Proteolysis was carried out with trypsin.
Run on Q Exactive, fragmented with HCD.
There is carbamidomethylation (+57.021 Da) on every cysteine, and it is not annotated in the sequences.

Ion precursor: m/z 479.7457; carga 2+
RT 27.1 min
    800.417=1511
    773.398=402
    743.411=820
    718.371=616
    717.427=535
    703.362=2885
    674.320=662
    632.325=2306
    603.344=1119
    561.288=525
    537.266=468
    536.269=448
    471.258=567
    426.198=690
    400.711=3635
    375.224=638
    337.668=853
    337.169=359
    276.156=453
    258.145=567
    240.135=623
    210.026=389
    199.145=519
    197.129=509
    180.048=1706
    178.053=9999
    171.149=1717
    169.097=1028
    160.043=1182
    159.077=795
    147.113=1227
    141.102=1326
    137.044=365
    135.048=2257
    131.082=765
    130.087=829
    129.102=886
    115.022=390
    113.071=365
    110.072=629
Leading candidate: ASPAAADVEK
Posterior probability: 0.99
Backbone bonds with an ion: 7 of 9; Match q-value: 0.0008; Order taken from the database: A1-S2, A6-D7
Peak labels:
ion	m/z
y8++	400.711
y7	703.362
y6	632.325
y8	800.417
y1	147.113
y1-H2O	129.102
y1-NH3	130.087
b2	159.077
a2	131.082
PAAAD internal	426.198
y3	375.224
PAA internal	240.135
y2-H2O	258.145
y5	561.288
y2	276.156